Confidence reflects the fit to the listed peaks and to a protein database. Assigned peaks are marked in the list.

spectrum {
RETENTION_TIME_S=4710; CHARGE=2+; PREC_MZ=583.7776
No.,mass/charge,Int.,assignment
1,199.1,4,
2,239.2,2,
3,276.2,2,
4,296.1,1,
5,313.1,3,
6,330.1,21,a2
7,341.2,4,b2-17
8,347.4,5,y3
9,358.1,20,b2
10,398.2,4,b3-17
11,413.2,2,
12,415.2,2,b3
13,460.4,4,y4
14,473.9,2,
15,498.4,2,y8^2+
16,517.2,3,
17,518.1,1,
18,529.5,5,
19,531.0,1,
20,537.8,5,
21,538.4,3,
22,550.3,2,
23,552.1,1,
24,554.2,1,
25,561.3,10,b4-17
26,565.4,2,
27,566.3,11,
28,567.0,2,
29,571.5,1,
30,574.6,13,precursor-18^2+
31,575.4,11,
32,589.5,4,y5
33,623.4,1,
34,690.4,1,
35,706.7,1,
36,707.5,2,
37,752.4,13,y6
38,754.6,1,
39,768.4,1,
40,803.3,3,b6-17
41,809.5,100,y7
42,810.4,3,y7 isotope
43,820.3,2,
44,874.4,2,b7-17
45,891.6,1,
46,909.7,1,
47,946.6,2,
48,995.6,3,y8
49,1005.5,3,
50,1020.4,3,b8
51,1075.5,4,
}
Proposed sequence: [+57.0215]-NWGYELAEK (60%) / something unlisted (40%)
Observed mass: 1165.541 Da

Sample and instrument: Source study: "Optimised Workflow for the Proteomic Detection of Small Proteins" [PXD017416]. The sample was sourced from Bacillus subtilis subsp. subtilis str. 168. Recorded for this sample: strain: 168 trp+; material: cells; extract: trypsin digest; method: LTQ Orbitrap Elite, CID. The digesting enzyme was trypsin. Precursors were fragmented using CID. The fragment scans are low resolution (about ±0.5 m/z).